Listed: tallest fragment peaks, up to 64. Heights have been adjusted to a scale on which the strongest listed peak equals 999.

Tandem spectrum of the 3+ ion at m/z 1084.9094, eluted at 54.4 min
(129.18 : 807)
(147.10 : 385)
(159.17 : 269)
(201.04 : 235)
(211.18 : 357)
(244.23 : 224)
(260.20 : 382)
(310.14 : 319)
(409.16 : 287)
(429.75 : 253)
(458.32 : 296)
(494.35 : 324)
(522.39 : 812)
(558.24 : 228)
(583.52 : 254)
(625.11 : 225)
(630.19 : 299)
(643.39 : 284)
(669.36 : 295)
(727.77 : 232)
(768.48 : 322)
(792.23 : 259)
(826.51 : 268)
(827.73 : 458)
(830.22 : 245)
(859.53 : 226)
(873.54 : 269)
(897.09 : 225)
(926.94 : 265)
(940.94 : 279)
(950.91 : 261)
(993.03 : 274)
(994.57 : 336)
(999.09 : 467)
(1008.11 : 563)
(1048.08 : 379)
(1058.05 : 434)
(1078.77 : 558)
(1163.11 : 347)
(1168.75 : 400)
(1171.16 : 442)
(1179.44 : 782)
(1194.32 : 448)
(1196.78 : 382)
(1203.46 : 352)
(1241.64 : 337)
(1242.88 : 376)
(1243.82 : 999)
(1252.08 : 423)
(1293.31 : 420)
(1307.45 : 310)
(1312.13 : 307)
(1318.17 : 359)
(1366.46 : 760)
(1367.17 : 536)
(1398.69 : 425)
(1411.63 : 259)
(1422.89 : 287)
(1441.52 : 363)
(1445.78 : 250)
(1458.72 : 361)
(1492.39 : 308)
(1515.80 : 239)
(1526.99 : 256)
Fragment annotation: y(1) +K (147.10), y(2) +L (260.20), y(4) +VV (458.32), y(6) +GD (630.19), y(10)^2 (558.24), y(18)^2 (950.91), y(20)^2 +SQ (1058.05), y(22)^2 +EI (1179.44), y(25)^2 +FVK (1366.46), y(26)^2 +I (1422.89), y(27)^3 +H (994.57), b(4) (409.16), b(5) +I (522.39), b(6) +F (669.36), b(7) +V (768.48), b(24)^2 (1312.13), b(26)^2 +GD (1398.69), y(1)-H2O (129.18), b(17)-H2O^2 (897.09), a(3) (244.23)
Proposed sequence: LASHIFVKEISQDSLAARDGNIQEGDVVLK
Confidence: good
Alternative assignments: -
Precursor mass error: -2.7 ppm
Share of listed intensity explained: 35%
Cleavages seen: 13 of 29
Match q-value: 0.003
Protein: Tight junction protein 1 (Tjp1, P39447)
Residues: 202-231
Organism: Mus musculus
Measured neutral mass: 3251.706 Da
Stretches of unproven order: L1-S3, E9-I10, S11-Q12, D13-G20, N21-E24, G25-D26

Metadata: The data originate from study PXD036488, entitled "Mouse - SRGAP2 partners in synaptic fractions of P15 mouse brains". The sample under study is from Mus musculus. Recorded for this sample: strain: Swiss; material: brain synaptic membrane fraction; time: postnatal day 15; extract: co-immunoprecipitation, on-bead tryptic digest. Digestion of the proteins employed trypsin. Fragment spectra were generated by HCD and measured on Orbitrap Fusion. MS2 resolution: low (0.5 m/z tolerance).